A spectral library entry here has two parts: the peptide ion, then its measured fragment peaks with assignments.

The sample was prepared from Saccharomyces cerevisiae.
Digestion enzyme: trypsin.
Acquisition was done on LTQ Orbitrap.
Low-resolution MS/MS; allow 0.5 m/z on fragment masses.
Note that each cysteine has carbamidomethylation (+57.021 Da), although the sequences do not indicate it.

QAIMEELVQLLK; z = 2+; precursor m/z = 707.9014
296.19: 2.6 <b3-NH3>, 313.38: 3.1,
373.26: 5.8 <y3>, 501.46: 12.2 <y4>,
550.03: 2.7, 552.05: 3.8,
555.15: 3.5, 556.31: 2.6,
560.66: 3.1, 569.68: 2.6,
570.54: 2.4, 572.00: 4.4,
595.25: 3.1, 600.53: 4.8 <y5>,
615.10: 3.2, 615.89: 2.9,
618.94: 2.9, 629.14: 7.7,
633.92: 2.9, 635.90: 3.0,
643.26: 2.8, 646.37: 2.8,
647.40: 3.0, 648.57: 2.2,
649.59: 2.6, 651.35: 2.8,
654.70: 3.6, 656.85: 3.2,
659.40: 2.9, 660.42: 2.3,
661.70: 2.8, 662.83: 7.5,
664.13: 4.6, 668.57: 3.6,
669.49: 3.3, 671.22: 7.3,
672.26: 18.1, 673.63: 4.7,
675.34: 2.8, 676.52: 10.2,
677.15: 4.8, 678.31: 6.3,
679.49: 2.8, 680.75: 10.6,
681.46: 7.3, 682.52: 3.1,
683.26: 6.9, 684.45: 7.9,
685.57: 17.5, 686.72: 6.8,
687.75: 7.3, 689.26: 21.1,
690.31: 12.2, 691.83: 8.0,
692.72: 4.7, 693.65: 3.6,
695.21: 8.4, 696.23: 4.2,
698.07: 22.3, 698.91: 100.0 <parent-H2O 2+>,
736.93: 3.0, 746.57: 3.9,
764.86: 3.2, 765.64: 4.2,
790.64: 2.6, 797.75: 4.3,
798.49: 3.7, 815.51: 2.9 <b7>,
823.48: 4.3, 824.35: 3.3,
825.38: 3.1, 833.72: 4.7,
842.47: 8.5 <y7>, 844.27: 3.1,
853.20: 2.6, 867.29: 2.7,
870.99: 2.8, 873.96: 2.4,
884.78: 2.9, 888.55: 2.9,
891.66: 5.1, 892.58: 3.6,
896.90: 9.7, 897.66: 4.8,
902.57: 3.5, 914.46: 4.6 <b8>,
922.39: 2.7, 923.36: 4.8,
938.16: 2.6, 971.71: 7.0 <y8>,
1042.61: 2.3 <b9>, 1095.68: 2.7,
1102.63: 12.2 <y9>, 1119.61: 4.9,
1138.36: 8.0, 1155.61: 2.6 <b10>,
1215.78: 5.8 <y10>, 1250.54: 2.7,
1251.48: 11.0 <b11-NH3>, 1268.63: 9.1 <b11>
Certainty: 99%

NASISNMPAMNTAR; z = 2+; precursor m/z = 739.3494
255.26: 4.9, 347.31: 2.8 <y3>,
357.37: 2.8, 368.24: 4.9 <b4-H2O>,
379.20: 1.8, 461.26: 10.9 <y4>,
512.51: 2.9, 533.18: 1.9,
534.28: 1.8, 549.31: 2.0,
569.41: 8.4 <b6-H2O>, 570.44: 4.6,
587.29: 2.6 <b6>, 592.32: 3.9 <y5>,
594.77: 1.8, 603.17: 3.8,
629.13: 2.2, 630.26: 1.9,
637.83: 4.2, 642.24: 2.2,
646.87: 14.5 <y12 2+>, 648.39: 2.6,
650.55: 2.5, 652.55: 2.4,
656.11: 1.8, 657.35: 2.7,
661.70: 2.6, 662.56: 3.4,
663.50: 3.2, 665.41: 3.2,
666.46: 6.1, 667.37: 2.6,
670.50: 2.4, 673.27: 2.4,
677.14: 2.4, 677.83: 2.1,
680.41: 1.6, 682.33: 3.2 <y13 2+>,
683.32: 9.3, 684.35: 6.3,
685.82: 6.8, 687.51: 2.8,
693.16: 7.9, 694.34: 2.5,
695.49: 5.7, 696.52: 6.0,
698.46: 7.4, 699.50: 2.4,
700.32: 18.4 <b7-H2O>, 701.31: 24.0 <b7-NH3>,
702.60: 9.6, 703.70: 3.6,
705.13: 2.7, 707.14: 5.6,
708.48: 4.4, 709.69: 3.6,
711.11: 3.3, 712.40: 3.3,
713.30: 3.6, 714.70: 8.3,
716.71: 18.3, 717.67: 7.6,
718.40: 23.7 <b7>, 719.34: 16.3,
720.58: 12.8, 721.54: 31.1,
722.49: 18.1, 723.42: 11.1,
724.89: 51.6, 726.36: 27.4,
727.18: 6.4, 728.34: 4.2,
729.69: 23.2, 730.54: 21.7,
731.53: 1.8, 760.42: 100.0 <y7>,
761.57: 2.2 <y7 M+1>, 795.24: 2.1,
802.78: 1.7, 816.26: 2.1,
873.51: 1.8, 886.36: 1.9,
891.51: 21.6 <y8>, 912.41: 2.5,
999.68: 1.9, 1000.50: 4.2 <b10-NH3>,
1005.51: 13.0 <y9>, 1017.52: 6.2 <b10>,
1075.66: 2.0, 1092.47: 53.2 <y10>,
1093.56: 3.8 <y10 M+1>, 1102.60: 1.9,
1106.10: 3.1, 1131.50: 3.5 <b11>,
1205.58: 12.2 <y11>, 1215.39: 3.1,
1216.36: 2.2, 1219.77: 4.2,
1292.48: 4.9, 1303.54: 3.6 <b13>
Certainty: 99%